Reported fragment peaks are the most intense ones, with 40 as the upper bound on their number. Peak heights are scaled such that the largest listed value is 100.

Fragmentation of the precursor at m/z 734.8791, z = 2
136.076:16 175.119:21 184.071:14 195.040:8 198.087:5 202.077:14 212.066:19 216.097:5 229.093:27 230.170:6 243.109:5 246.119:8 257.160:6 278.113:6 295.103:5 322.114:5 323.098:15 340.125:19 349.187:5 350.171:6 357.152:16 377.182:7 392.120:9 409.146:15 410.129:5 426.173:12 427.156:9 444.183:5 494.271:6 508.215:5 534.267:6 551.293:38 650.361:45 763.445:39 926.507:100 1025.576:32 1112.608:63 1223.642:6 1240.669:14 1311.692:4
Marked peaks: y1 +R at 175.119, y4 +GYV at 494.271, y5 +G at 551.293, y6 +V at 650.361, y7 +I at 763.445, y8 +Y at 926.507, y9 +V at 1025.576, y10 +S at 1112.608, y11 +Q at 1240.669, b2 +NN at 229.093, b3 +Q at 357.152, b4 +S at 444.183, y2-17 at 257.160, y5-17 at 534.267, y11-17 at 1223.642, b2-17 at 212.066, b3-17 at 340.125, b4-18 at 426.173, b4-17 at 427.156, int. QS-18 at 198.087, int. QS at 216.097, int. NQ at 243.109, int. GGY at 278.113, int. SVY at 350.171, int. VGGY at 377.182, imm(Y) at 136.076
Peptide call: NNQSVYIVGGYVR
Assignment confidence: very high
Mods: none; Elemental formula: C65H101N19O20; Precursor error: -2.3 ppm; Intensity explained: 82%; Backbone bonds with an ion: 9 of 12; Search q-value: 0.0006; Residues the ladder does not order: G10-V12

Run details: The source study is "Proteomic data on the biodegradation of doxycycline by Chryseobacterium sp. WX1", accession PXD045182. The specimen is from Chryseobacterium sp. P567. Cleavage enzyme: trypsin. For these measurements the instrument was Orbitrap Exploris 480 and fragmentation was done by HCD.